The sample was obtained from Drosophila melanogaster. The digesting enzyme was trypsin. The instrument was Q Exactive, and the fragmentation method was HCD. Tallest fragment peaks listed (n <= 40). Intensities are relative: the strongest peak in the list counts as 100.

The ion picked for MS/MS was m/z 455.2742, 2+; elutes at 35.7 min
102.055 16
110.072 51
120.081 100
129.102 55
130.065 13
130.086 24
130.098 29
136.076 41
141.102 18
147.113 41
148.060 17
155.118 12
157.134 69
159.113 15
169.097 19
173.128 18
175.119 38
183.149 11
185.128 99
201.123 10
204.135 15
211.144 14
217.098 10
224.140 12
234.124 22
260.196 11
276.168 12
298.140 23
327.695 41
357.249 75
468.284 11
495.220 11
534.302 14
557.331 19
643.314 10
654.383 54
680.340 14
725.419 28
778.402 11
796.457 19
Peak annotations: {"185.128": "b2", "357.249": "y3", "157.134": "a2", "129.102": "y1-H2O", "654.383": "y6", "147.113": "y1", "327.695": "y6(2+)", "725.419": "y7", "130.086": "y1-NH3", "298.140": "internal PAE", "169.097": "internal AP", "796.457": "y8", "557.331": "y5", "141.102": "internal AP-CO", "102.055": "Imm-E", "211.144": "internal PL", "183.149": "internal PL-CO", "260.196": "y2", "468.284": "y4-H2O"}
Possible identities:
1. LAAPAEPLK, almost certain
Mods: none | Chemical formula: C42H72N10O12 | Calculated mass: 908.5331 Da | Error: +0.8 ppm | Explained intensity: 58% | Bonds covered: 7 of 8 | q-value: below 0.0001 | Observed mass: 908.534 Da